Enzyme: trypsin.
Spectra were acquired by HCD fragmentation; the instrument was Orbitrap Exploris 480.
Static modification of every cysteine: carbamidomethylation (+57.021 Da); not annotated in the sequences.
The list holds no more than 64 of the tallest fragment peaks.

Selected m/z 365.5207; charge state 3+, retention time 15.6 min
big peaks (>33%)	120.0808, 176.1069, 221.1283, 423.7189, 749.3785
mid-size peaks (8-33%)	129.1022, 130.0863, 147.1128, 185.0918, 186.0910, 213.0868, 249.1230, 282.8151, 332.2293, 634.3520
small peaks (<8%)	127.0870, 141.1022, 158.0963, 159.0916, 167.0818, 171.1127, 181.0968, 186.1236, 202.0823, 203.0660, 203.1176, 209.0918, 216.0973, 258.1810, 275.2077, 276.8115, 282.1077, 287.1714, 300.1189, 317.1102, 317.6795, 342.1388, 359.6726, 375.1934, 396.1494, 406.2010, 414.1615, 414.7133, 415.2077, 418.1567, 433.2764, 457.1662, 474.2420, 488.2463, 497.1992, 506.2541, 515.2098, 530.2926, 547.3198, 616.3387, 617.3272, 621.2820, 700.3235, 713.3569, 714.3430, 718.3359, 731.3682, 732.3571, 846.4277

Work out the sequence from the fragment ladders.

The neutral mass of the precursor (m/z 365.5207, 3+) is 1093.540 Da.

y-ion ladder, read starting at the C-terminus, from H2O plus a proton (19.018):
y1 147.1128: +128.0950 = K
y2 275.2077: +128.0949 = K
y3 332.2293: +57.0216 = G
y4 433.2764: +101.0471 = T
y5 547.3198: +114.0434 = N
y6 634.3520: +87.0322 = S
y7 749.3785: +115.0265 = D
y8 846.4277: +97.0492 = P
From the last y ion to the whole peptide (MH+): 248.12 = maybe F + T; order not shown

Sequence with mass gaps: <gap 248.12>PDSNTGKK.

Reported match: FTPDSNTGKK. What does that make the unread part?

- FT: calculated 248.116, observed 248.12
Total: 1093.540 Da calculated, 1093.540 Da from the precursor.

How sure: secure, 99%
Fragment annotation: {"120.08": "immonium F", "221.13": "a2", "749.38": "y7", "423.72": "y8^2", "129.10": "y1-18", "634.35": "y6", "213.09": "PD internal", "147.11": "y1", "249.12": "b2", "185.09": "PD-28 internal", "130.09": "y1-17", "282.82": "y8^3", "332.23": "y3", "731.37": "y7-18", "433.28": "y4", "186.12": "GK internal", "414.71": "y8-18^2", "375.19": "y7^2", "732.36": "y7-17", "547.32": "y5", "275.21": "y2", "287.17": "TGK internal", "300.12": "PDS internal", "415.21": "y8-17^2", "202.08": "SN internal", "414.16": "PDSN internal", "317.68": "y6^2", "418.16": "DSNT internal", "616.34": "y6-18", "617.33": "y6-17", "846.43": "y8", "474.24": "y9^2", "282.11": "PDS-18 internal", "317.11": "DSN internal", "203.07": "DS internal", "216.10": "NT internal", "515.21": "PDSNT internal", "530.29": "y5-17", "258.18": "y2-17"}